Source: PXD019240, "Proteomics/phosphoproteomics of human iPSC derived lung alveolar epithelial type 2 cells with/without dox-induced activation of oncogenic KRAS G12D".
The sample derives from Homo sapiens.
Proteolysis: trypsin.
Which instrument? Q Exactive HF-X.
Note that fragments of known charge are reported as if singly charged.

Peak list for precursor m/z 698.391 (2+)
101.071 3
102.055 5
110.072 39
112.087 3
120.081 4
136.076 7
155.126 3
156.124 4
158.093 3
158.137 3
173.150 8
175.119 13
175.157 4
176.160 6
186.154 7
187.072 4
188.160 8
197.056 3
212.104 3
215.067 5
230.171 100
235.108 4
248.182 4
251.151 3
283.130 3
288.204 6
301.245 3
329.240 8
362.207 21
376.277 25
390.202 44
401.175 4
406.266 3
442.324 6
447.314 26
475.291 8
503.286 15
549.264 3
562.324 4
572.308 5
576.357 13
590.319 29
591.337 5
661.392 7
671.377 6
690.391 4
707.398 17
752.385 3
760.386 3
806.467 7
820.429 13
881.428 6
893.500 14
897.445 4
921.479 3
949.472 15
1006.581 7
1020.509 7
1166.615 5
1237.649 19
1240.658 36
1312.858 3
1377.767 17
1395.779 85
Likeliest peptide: [TMT6plex]-C[Carbamidomethyl]LSVMEAK[TMT6plex]
Confidence: secure
Elemental formula: C54[13C]8H108N12[15N]2O17S2 | Calculated mass: 1394.7667 Da | Intensity explained: 62% | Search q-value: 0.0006 | Precursor neutral mass: 1394.767 Da
Ions assigned: 102.055 = imm. E, 230.171 = tag ion, 362.207 = a1, 376.277 = y1, 390.202 = b1, 447.314 = y2, 475.291 = a2, 503.286 = b2, 562.324 = a3, 572.308 = b3-H2O, 576.357 = y3, 590.319 = b3, 671.377 = b4-H2O, 707.398 = y4, 806.467 = y5, 820.429 = b5, 893.500 = y6, 921.479 = a6, 949.472 = b6, 1006.581 = y7, 1020.509 = b7, 1395.779 = prec